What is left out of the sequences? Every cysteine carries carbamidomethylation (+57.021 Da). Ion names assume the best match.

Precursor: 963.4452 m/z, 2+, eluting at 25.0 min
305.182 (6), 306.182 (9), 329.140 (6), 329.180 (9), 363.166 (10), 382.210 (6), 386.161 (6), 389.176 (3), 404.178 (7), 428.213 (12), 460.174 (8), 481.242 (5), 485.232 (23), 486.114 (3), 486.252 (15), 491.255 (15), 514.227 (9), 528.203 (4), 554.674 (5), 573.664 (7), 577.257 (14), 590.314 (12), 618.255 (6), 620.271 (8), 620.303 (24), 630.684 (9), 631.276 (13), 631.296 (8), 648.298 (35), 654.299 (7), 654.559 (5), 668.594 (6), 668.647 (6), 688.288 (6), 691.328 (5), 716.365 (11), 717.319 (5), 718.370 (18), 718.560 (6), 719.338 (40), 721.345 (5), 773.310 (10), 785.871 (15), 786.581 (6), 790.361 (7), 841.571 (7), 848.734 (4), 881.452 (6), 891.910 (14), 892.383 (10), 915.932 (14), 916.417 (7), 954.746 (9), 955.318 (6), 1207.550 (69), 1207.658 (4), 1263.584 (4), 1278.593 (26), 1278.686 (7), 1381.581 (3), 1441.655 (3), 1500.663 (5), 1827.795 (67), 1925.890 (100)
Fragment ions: 1925.890: p; 1207.550: y11; 719.338: b8; 648.298: b7; 1278.593: y12; 620.303: a7; 485.232: b6; 718.370: y7; 491.255: y5; 428.213: b5; 590.314: y6; 363.166: AGYA internal; 631.296: y12-NH3++; 881.452: y8; 618.255: PNDYQ internal; 305.182: y3; 721.345: y13++; 717.319: PNDYQV internal; 1441.655: y13
ID: AAVDAGYAPNDYQVGQ(+0.98)TGK
Posterior probability: 95%
Mods: deamidation on Q16
Formula: C83H124N22O31
Precursor error: -2.3 ppm
Share of listed intensity explained: 52%
Bonds covered: 9 of 18

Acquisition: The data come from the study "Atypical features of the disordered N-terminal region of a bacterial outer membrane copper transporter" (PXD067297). The sample is from Caulobacter vibrioides NA1000. Protease for the digest: trypsin. The mass spectrometer used for acquisition was timsTOF Pro.